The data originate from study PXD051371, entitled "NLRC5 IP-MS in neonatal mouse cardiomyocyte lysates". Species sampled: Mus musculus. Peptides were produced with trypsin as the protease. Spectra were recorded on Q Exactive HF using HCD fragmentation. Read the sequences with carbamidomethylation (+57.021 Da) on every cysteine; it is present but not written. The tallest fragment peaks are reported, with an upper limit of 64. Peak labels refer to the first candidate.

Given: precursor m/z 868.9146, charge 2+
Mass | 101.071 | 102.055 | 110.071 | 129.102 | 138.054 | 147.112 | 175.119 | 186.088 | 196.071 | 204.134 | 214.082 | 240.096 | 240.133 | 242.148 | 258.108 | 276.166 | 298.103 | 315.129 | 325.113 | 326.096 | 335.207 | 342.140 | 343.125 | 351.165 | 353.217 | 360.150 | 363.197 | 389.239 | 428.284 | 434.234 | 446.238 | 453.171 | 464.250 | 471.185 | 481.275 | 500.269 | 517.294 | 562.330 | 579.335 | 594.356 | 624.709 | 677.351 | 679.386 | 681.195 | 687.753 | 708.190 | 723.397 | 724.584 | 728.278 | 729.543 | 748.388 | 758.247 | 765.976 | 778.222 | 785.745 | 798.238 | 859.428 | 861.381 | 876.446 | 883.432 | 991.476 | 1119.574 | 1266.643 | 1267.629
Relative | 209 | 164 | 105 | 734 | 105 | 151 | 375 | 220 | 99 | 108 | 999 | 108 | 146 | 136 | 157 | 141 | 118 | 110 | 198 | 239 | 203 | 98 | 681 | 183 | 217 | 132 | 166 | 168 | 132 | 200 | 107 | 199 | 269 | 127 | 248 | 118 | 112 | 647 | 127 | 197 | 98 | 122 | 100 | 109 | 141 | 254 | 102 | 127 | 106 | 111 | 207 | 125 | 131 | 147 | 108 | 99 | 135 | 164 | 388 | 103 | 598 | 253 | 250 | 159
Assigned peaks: 175.12: y1 | 276.17: y2 | 363.20: y3 | 434.23: y4 | 562.33: y5 | 677.35: y6 | 748.39: y7 | 876.45: y8 | 991.48: y9 | 1119.57: y10 | 1266.64: y11 | 214.08: b2 | 343.13: b3 | 471.19: b4 | 861.38: b7 | 859.43: y8-NH3 | 196.07: b2-H2O | 325.11: b3-H2O | 326.10: b3-NH3 | 453.17: b4-H2O | 186.09: a2 | 315.13: a3 | 240.10: internal-EQ-H2O | 258.11: internal-EQ | 101.07: imm. Q | 102.06: imm. E
Best candidate: (+27.99)-NAEQFKDQADKASTR (fairly confident, 85%)
Modifications: formylation on the N-terminus
Cleavages seen: 13 of 14
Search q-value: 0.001
Species: Mus musculus
Order taken from the database: N1-A2